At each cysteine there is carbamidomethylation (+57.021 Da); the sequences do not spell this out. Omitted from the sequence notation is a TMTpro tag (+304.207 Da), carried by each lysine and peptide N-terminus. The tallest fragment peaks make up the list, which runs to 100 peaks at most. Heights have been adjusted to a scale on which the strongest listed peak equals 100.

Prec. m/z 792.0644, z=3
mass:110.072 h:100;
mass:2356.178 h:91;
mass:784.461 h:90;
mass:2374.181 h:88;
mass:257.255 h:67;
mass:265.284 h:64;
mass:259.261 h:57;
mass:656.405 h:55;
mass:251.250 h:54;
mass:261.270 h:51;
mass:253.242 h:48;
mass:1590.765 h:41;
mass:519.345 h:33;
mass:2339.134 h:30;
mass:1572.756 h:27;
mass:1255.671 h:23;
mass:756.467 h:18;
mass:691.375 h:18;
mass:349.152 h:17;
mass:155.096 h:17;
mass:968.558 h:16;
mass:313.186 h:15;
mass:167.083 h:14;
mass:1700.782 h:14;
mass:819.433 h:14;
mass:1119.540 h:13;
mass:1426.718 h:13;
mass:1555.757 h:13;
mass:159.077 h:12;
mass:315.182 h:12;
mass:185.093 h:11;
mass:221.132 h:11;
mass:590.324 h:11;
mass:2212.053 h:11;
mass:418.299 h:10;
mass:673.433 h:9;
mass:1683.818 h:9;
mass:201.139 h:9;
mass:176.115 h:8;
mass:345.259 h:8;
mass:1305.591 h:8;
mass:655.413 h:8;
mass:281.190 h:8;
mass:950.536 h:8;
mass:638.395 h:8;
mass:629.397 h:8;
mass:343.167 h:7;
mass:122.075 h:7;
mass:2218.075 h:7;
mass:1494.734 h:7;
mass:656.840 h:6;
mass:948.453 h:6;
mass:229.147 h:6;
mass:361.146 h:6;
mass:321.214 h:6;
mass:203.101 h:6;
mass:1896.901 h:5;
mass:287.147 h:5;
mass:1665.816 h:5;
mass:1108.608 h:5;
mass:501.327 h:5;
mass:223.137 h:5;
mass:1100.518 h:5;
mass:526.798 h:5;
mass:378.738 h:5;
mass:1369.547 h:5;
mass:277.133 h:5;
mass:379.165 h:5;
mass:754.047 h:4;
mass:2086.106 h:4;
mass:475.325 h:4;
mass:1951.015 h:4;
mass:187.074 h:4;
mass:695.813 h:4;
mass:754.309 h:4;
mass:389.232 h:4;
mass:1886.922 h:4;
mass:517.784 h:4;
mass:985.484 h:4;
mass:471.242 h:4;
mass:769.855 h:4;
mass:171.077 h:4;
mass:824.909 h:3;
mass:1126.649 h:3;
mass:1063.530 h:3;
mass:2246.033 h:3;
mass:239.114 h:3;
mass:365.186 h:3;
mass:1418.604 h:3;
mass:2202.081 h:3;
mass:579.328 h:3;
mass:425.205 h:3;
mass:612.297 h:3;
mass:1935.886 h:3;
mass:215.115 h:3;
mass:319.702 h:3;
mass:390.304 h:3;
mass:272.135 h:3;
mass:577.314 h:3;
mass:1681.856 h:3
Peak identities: y6 = 590.32, y7 +T = 691.38, y8 +Q = 819.43, y11 +GNE = 1119.54, y13 +GE = 1305.59, y16 +PST = 1590.77, b1 +I = 418.30, b2 +T = 519.35, b3 +H = 656.41, b4 +Q = 784.46, b6 +PS = 968.56, b9 +TGE = 1255.67, b10^2 +G = 656.84, b11 +N = 1426.72, b12 +E = 1555.76, b13 +Q = 1683.82, y2-NH3 = 215.12, y3-NH3 = 272.14, y16-H2O = 1572.76, y17-H2O = 1700.78, b2-H2O = 501.33, b3-H2O = 638.40, b3-H2O^2 = 319.70, b6-H2O = 950.54, b7-NH3^2 = 526.80, b8-H2O = 1108.61, b13-H2O = 1665.82, b16-NH3^2 = 985.48, b18-NH3^2 = 1063.53, a1 = 390.30, a4 = 756.47, p = 2374.18, imm H = 110.07
Putative IDs:
1) ITHQPSTGEGNEQTTTVGGR - 99%
PTMs: only the fixed ones
Mass error: -5.5 ppm
Matched intensity: 45%
Neutral mass: 2373.171 Da
Residues the ladder does not order: P5-S6, G8-E9, T15-R20

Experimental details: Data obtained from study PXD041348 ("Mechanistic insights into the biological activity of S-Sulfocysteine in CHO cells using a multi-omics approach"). Derived from Cricetulus griseus. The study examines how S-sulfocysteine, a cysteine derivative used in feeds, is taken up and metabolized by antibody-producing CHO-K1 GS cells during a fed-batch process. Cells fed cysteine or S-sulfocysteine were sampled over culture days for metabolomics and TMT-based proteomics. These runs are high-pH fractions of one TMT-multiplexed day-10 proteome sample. Experimental condition: run type: fraction series; strain: CHO-K1 GS; material: cells; extract: tryptic peptides, high pH reversed-phase fraction; fraction: fraction 1. The sample was digested using trypsin. For these measurements the instrument was timsTOF Pro.